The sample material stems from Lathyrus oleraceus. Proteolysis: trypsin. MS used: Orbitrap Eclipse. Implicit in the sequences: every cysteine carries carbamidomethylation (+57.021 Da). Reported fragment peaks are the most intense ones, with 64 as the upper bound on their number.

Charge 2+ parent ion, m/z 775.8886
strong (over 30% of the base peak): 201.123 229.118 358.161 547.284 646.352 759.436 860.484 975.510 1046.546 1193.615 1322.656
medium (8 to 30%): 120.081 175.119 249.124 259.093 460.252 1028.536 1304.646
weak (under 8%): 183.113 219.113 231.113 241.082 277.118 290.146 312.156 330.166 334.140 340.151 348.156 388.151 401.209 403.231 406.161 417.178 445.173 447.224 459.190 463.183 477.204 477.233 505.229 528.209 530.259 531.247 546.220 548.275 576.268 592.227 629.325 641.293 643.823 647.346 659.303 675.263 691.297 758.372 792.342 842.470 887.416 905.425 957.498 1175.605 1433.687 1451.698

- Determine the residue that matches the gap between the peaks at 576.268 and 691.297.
  The step is 115.029; aspartate (D) has residue mass 115.027 and matches it.

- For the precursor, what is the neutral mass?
  It comes to 1549.763 Da, via (m/z − 1.00728) × 2.

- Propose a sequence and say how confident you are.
  VEEFADTLVSGLDR
ID confidence: 0.99

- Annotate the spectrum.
  175.119 [y1]; 290.146 [y2]; 403.231 [y3]; 460.252 [y4]; 547.284 [y5]; 646.352 [y6]; 759.436 [y7]; 860.484 [y8]; 975.510 [y9]; 1046.546 [y10]; 1193.615 [y11]; 1322.656 [y12]; 1451.698 [y13]; 229.118 [b2]; 358.161 [b3]; 505.229 [b4]; 576.268 [b5]; 691.297 [b6]; 792.342 [b7]; 905.425 [b8]; 530.259 [y5-NH3]; 629.325 [y6-NH3]; 842.470 [y8-H2O]; 957.498 [y9-H2O]; 1028.536 [y10-H2O]; 1175.605 [y11-H2O]; 1304.646 [y12-H2O]; 1433.687 [y13-H2O]; 340.151 [b3-H2O]; 887.416 [b8-H2O]; 201.123 [a2]; 330.166 [a3]; 477.233 [a4]; 548.275 [a5]; 219.113 [int(FA)]; 241.082 [int(EE-H2O)]; 249.124 [int(EF-CO)]; 259.093 [int(EE)]; 277.118 [int(EF)]; 334.140 [int(FAD)]; 348.156 [int(EFA)]; 388.151 [int(EEF-H2O)]; 406.161 [int(EEF)]; 463.183 [int(EFAD)]; 120.081 [imm(F)]

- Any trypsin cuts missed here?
  None.

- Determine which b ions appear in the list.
  b2, b3, b4, b5, b6, b7 and b8.

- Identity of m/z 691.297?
  m/z 691.297, ion b6, the first 6 residues (VEEFAD), charge 1+.